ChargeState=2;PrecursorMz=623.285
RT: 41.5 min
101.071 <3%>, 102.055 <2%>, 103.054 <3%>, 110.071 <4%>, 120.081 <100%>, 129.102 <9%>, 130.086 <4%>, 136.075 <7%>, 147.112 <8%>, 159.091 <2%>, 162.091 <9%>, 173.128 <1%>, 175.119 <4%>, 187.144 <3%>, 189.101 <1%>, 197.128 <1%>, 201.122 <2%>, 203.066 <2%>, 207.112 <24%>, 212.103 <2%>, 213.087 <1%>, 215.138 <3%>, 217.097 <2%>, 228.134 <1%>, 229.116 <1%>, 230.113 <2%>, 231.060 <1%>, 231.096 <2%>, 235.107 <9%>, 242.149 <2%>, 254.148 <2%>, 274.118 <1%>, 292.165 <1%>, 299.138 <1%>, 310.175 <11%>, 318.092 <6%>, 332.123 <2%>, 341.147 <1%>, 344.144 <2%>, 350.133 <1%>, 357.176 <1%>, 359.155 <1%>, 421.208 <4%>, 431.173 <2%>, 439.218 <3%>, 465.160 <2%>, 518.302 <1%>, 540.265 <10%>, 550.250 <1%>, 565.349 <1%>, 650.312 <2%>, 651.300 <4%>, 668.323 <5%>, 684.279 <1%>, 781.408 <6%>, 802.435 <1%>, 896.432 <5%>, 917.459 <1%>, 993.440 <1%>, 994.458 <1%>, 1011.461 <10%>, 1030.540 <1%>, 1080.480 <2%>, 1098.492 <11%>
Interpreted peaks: 147.112: y(1), 310.175: y(2), 439.218: y(3), 540.265: y(4), 668.323: y(5), 781.408: y(6), 896.432: y(7), 1011.461: y(8), 1098.492: y(9), 235.107: b(2), 350.133: b(3), 465.160: b(4), 129.102: y(1)-H2O, 130.086: y(1)-NH3, 292.165: y(2)-H2O, 421.208: y(3)-H2O, 650.312: y(5)-H2O, 651.300: y(5)-NH3, 1080.480: y(9)-H2O, 217.097: b(2)-H2O, 332.123: b(3)-H2O, 207.112: a(2), 201.122: int(DL-CO), 203.066: int(SD), 212.103: int(QT-H2O), 213.087: int(TE-H2O), 229.116: int(DL), 230.113: int(QT), 231.060: int(DD), 231.096: int(TE), 242.149: int(LQ), 318.092: int(SDD), 341.147: int(QTE-H2O), 344.144: int(DDL), 357.176: int(DLQ), 359.155: int(QTE), 431.173: int(SDDL), 101.071: immonium Q, 102.055: immonium E, 120.081: immonium F, 136.075: immonium Y
Ranked matches:
- FSDDLQTEYK 99%
Modifications: none
Elemental formula: C55H80N12O21
Intensity explained: 85%
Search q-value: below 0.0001
Order not shown by the fragments: none

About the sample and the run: This sample is of Drosophila melanogaster origin. The digesting enzyme was trypsin. Spectra from Q Exactive, fragmentation method HCD.